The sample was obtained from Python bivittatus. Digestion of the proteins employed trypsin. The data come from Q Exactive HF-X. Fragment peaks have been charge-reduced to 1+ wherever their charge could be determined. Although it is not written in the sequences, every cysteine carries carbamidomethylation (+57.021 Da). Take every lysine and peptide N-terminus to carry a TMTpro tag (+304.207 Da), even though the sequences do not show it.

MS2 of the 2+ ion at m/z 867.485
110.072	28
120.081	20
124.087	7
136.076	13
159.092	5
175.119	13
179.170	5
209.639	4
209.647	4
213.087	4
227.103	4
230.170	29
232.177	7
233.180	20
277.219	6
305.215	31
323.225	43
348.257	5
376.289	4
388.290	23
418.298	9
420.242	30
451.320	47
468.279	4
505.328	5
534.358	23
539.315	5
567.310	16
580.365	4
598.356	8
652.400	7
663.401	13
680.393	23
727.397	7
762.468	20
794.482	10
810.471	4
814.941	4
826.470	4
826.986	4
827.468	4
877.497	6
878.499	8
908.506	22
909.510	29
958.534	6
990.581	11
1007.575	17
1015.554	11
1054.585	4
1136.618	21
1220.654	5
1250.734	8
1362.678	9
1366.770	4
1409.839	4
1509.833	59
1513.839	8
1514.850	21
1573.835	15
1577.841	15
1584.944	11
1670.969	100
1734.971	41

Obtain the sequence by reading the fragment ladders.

Since the precursor at m/z 867.485 has charge 2+, its neutral mass is 1732.955 Da.

y series, reading in from the C-terminus, initial value water plus a proton (19.018):
y1 451.320: +432.302 = K(+304.21)
y2 598.356: +147.036 = M(+15.99)
y3 727.397: +129.041 = E
y4 826.470: +99.073 = V
y6 1054.585: +228.115 = possibly D + L/I, or E + V (order not shown)
From the last y ion up to MH+: 679.38 = residues not identified by this step

Starting from a proton (1.007), the b series reads from the N-terminus:
b1 420.242: +419.235 = D with the terminal +304.21
b2 567.310: +147.068 = F
b3 680.393: +113.083 = L/I
b5 908.506: +228.113 = possibly D + L/I, or E + V, or M + P (order not shown)
b6 1007.575: +99.069 = V
b7 1136.618: +129.043 = E
Step from the last b ion to MH+ less water: 579.33 = possibly K(+304.21) + M(+15.99) (order not shown)

That gives DFL<gap 228.113>VEM(ox)K; these steps do not settle the rest. I and L are not distinguished.

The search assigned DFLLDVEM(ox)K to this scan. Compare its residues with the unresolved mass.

LD accounts for the 228.113 gap (calc. 228.111).
The peptide's calculated mass is 1732.957 Da.

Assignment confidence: very strong
Peak labels:
451.320 y1
598.356 y2
727.397 y3
826.470 y4
1054.585 y6
420.242 b1
567.310 b2
680.393 b3
908.506 b5
1007.575 b6
1136.618 b7
534.358 y2-CH4SO
663.401 y3-CH4SO
762.468 y4-CH4SO
877.497 y5-CH4SO
990.581 y6-CH4SO
1250.734 y8-CH4SO
539.315 a2
652.400 a3
120.081 F immonium
305.215 tag ion
827.468 y4+i